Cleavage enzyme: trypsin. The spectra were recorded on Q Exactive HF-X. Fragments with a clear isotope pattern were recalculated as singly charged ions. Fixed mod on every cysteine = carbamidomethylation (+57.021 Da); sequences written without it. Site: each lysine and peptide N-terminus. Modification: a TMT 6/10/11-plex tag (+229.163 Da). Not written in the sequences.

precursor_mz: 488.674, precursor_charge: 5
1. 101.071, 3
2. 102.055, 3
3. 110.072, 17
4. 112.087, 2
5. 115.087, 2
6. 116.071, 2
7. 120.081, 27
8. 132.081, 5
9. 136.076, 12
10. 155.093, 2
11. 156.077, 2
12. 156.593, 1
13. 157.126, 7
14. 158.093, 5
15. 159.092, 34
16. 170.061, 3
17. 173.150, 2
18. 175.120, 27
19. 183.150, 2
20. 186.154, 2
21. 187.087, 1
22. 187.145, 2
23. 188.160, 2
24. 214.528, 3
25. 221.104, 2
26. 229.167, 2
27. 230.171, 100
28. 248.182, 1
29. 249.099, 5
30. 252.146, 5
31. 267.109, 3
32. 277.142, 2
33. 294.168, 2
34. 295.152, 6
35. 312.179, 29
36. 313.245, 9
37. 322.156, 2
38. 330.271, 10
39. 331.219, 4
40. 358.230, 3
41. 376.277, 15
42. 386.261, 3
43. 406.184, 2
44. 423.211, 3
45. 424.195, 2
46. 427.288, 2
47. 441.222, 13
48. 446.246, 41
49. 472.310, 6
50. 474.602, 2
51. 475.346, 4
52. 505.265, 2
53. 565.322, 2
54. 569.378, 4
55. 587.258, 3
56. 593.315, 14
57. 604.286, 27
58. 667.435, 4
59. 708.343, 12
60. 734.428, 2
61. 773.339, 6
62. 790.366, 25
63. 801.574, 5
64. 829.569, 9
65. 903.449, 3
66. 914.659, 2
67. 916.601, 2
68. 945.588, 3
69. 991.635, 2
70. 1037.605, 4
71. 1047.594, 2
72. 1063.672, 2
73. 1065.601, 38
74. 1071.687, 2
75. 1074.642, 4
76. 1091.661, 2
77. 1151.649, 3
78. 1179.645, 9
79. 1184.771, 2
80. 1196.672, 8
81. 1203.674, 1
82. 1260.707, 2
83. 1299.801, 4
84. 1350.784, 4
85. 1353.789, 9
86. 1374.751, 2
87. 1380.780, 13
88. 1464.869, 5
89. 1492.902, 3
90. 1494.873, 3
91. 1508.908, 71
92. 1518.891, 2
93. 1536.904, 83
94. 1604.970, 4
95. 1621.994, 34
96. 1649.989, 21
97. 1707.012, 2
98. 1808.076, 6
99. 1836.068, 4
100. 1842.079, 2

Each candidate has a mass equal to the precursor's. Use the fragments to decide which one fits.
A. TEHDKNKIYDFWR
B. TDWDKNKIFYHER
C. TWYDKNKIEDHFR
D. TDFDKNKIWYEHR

Candidate D. Number of matched b and y ions: 2 for A, 6 for B, 2 for C and 18 for D.

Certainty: 99%
Assigned peaks: 102.055 -> imm E; 110.072 -> imm H; 112.087 -> imm R-NH3; 120.081 -> imm F; 136.076 -> imm Y; 156.593 -> y2^2+; 158.093 -> y1-NH3; 159.092 -> imm W; 175.120 -> y1; 230.171 -> tag ion; 249.099 -> internal-EH-H2O; 267.109 -> internal-EH; 294.168 -> y2-H2O; 295.152 -> y2-NH3; 312.179 -> y2; 331.219 -> b1; 423.211 -> y3-H2O; 424.195 -> y3-NH3; 441.222 -> y3; 446.246 -> b2; 472.310 -> internal-KN; 565.322 -> a3; 587.258 -> y4-NH3; 593.315 -> b3; 604.286 -> y4; 708.343 -> b4; 773.339 -> y5-NH3; 790.366 -> y5; 829.569 -> internal-KNK; 903.449 -> y6; 1037.605 -> a5; 1047.594 -> b5-H2O; 1065.601 -> b5; 1151.649 -> a6; 1179.645 -> b6; 1260.707 -> y7; 1374.751 -> y8; 1508.908 -> a7; 1518.891 -> b7-H2O; 1536.904 -> b7; 1621.994 -> a8; 1649.989 -> b8; 1808.076 -> a9; 1836.068 -> b9